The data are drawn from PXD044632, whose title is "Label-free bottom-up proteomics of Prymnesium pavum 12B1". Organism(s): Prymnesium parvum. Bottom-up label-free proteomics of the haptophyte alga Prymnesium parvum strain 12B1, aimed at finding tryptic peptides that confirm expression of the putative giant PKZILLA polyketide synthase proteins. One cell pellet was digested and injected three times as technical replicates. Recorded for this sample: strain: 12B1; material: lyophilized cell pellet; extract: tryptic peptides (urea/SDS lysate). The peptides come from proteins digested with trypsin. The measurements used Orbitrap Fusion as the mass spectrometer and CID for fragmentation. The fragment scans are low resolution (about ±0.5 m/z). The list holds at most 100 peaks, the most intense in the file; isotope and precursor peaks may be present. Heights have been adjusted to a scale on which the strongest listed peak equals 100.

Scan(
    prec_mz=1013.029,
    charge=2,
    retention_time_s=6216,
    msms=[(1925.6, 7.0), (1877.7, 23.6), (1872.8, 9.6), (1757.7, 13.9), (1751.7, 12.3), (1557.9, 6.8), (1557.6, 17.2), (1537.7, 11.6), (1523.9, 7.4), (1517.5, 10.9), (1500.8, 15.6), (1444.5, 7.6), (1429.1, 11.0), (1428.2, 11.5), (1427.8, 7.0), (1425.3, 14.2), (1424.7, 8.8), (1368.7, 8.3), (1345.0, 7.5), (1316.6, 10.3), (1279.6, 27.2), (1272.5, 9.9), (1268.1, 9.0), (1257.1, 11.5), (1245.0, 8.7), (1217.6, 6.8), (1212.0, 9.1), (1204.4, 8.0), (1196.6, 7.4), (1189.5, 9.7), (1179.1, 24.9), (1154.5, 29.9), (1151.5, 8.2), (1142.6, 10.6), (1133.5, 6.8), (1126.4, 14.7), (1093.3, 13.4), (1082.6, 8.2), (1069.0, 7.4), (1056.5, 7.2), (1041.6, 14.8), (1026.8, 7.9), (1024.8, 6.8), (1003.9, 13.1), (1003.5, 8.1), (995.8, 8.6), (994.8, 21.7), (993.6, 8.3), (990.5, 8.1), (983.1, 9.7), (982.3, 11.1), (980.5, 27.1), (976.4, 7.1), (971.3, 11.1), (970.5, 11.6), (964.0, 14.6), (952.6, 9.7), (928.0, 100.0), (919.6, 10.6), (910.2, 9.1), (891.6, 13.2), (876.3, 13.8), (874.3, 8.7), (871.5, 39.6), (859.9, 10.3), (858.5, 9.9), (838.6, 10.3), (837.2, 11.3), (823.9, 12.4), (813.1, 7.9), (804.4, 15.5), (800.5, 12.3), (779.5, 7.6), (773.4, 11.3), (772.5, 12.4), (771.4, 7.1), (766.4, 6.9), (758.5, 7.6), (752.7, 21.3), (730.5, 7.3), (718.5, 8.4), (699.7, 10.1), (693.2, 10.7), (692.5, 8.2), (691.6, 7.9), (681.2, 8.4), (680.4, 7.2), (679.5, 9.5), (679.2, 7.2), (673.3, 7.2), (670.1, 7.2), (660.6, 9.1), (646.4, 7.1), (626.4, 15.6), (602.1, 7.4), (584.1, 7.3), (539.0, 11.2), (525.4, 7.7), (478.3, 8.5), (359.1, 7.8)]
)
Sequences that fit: {"AVPSLGPSC[Carbamidomethyl]WVAPTASVIGR": "very likely"}
Chemical formula: C90H145N25O26S | Matched intensity: 25% | Protein's organism: Prymnesium parvum | Residues whose order the peaks leave open: A1-V2, S4-L5, P7-S8, C9-W10, P13-R20
Peaks accounted for: {"525.4": "b6", "691.6": "b8-H2O", "779.5": "y15²⁺", "800.5": "y8", "871.5": "y9", "928.0": "y18²⁺", "952.6": "y10-H2O", "970.5": "y10", "1003.9": "prec-H2O²⁺", "1154.5": "b11", "1316.6": "y12", "1500.8": "y14", "1557.6": "y15", "1757.7": "y17"}